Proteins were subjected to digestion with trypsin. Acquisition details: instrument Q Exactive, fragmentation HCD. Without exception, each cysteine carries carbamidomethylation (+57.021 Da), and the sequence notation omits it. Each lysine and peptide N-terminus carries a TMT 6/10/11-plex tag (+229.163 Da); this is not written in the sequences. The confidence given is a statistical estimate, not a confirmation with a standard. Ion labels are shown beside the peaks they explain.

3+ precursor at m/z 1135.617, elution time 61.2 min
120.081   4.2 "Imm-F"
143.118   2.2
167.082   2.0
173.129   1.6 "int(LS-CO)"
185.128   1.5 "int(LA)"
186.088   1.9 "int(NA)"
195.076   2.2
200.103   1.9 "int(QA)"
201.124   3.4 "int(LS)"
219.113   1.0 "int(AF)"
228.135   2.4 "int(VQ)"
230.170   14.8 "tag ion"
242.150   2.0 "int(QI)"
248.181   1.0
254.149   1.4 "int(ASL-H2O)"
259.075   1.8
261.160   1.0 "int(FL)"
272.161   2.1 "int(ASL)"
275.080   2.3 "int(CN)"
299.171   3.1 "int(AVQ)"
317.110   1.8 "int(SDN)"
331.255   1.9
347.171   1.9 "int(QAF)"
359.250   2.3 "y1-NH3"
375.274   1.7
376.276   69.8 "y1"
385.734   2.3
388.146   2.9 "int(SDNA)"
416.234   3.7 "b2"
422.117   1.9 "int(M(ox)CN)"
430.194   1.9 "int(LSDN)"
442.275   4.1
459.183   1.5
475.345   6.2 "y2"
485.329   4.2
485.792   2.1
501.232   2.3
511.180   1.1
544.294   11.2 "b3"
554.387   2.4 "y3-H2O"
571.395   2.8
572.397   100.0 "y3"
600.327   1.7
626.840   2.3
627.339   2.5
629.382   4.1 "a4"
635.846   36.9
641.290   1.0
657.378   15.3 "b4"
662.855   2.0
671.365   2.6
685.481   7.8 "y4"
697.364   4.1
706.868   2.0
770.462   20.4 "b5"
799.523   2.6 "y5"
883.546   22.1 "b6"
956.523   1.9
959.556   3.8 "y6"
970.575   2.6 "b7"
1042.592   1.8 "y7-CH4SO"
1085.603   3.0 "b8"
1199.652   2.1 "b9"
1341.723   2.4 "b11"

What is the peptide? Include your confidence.
GEQILLSDNAASLAVQAFLQM(ox)CNLPVK (0.99)

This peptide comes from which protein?
Metaxin-2 (Mtx2, O88441), residues 30 to 56.